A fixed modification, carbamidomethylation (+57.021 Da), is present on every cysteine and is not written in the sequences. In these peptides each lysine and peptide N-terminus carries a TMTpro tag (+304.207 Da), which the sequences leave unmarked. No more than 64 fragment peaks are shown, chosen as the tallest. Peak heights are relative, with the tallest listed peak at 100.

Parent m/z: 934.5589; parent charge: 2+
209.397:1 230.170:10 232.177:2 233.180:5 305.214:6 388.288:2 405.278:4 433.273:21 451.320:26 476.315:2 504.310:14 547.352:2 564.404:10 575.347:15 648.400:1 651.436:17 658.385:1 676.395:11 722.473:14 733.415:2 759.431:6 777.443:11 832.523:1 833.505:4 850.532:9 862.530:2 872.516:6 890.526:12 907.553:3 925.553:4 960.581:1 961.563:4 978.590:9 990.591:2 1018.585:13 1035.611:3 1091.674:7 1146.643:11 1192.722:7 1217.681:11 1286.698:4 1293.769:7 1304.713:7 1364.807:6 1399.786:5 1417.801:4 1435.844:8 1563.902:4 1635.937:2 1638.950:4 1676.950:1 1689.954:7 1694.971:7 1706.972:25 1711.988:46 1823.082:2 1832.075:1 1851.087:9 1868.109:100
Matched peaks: 305.214 [intact tag], 405.278 [a1+], 433.273 [b1+], 451.320 [y1+], 476.315 [a2+], 504.310 [b2+], 547.352 [a3+], 564.404 [y2+], 575.347 [b3+], 648.400 [a4+], 651.436 [y3+], 658.385 [b4-H2O+], 676.395 [b4+], 722.473 [y4+], 759.431 [b5-H2O+], 777.443 [b5+], 832.523 [y5-H2O+], 833.505 [y5-NH3+], 850.532 [y5+], 862.530 [a6+], 872.516 [b6-H2O+], 890.526 [b6+], 925.553 [p-H2O++], 960.581 [y6-H2O+], 961.563 [y6-NH3+], 978.590 [y6+], 990.591 [a7+], 1018.585 [b7+], 1091.674 [y7+], 1146.643 [b8+], 1192.722 [y8+], 1217.681 [b9+], 1286.698 [b10-H2O+], 1293.769 [y9+], 1304.713 [b10+], 1364.807 [y10+], 1399.786 [b11-H2O+], 1417.801 [b11+], 1435.844 [y11+], 1868.109 [p+]
Best match: QAATTLQQASLK
Conf.: 0.99
Calculated monoisotopic mass: 1867.1024 Da; Mass error: +0.4 ppm; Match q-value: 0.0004; Protein: Stress-70 protein, mitochondrial (HSPA9, A0A9F2RE77); Position in protein: 404-415; Taxon: Python bivittatus; Residues the ladder does not order: none

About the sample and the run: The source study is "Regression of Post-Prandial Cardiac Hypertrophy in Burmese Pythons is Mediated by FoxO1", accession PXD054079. This one is from Python bivittatus. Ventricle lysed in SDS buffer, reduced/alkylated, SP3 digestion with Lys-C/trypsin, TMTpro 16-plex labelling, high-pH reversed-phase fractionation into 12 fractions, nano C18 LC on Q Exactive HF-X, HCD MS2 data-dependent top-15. Sample conditions: material: heart ventricle tissue; mixed: pooled feeding timepoints (TMT multiplex). For digestion, trypsin was used. Run on Q Exactive HF-X. Fragment peaks have been charge-reduced to 1+ wherever their charge could be determined.